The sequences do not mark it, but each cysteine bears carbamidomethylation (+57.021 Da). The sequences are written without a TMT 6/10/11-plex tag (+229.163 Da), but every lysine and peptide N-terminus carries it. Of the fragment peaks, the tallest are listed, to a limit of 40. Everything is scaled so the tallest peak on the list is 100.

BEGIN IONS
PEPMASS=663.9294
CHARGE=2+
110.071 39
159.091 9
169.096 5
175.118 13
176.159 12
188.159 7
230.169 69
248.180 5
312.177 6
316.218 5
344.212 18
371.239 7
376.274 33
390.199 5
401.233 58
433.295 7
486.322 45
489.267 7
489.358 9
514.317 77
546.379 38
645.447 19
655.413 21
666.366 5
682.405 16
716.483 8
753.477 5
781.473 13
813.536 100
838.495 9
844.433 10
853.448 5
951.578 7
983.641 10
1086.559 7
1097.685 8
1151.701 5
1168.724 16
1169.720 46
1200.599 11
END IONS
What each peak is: {"376.27": "y1 +K", "489.36": "y2 +L", "546.38": "y3 +G", "645.45": "y4 +V", "716.48": "y5 +A", "813.54": "y6 +P", "983.64": "y8 +GL", "344.21": "b1 +N", "401.23": "b2 +G", "514.32": "b3 +L", "682.41": "b5 +PA", "781.47": "b6 +V", "838.50": "b7 +G", "951.58": "b8 +L", "316.22": "a1", "486.32": "a3", "753.48": "a6", "655.41": "parent-NH3^2", "169.10": "int. PA", "230.17": "cleaved tag"}
First choice: NGLPAVGLK (99%)
Modifications: only the fixed ones; Chemical formula: C55[13C]8H109N13[15N]2O15; Precursor error: +0.4 ppm; Explained intensity: 71%; Bond coverage: 8 of 8; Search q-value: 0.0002; Species: Nematostella vectensis; Observed mass: 1325.844 Da; Order not shown by the fragments: none

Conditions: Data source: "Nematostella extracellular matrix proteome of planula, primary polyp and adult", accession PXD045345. Sample: Nematostella vectensis. Sample details: material: decellularized mesoglea (extracellular matrix). The digesting enzyme was trypsin. Tandem mass spectra were obtained on Q Exactive.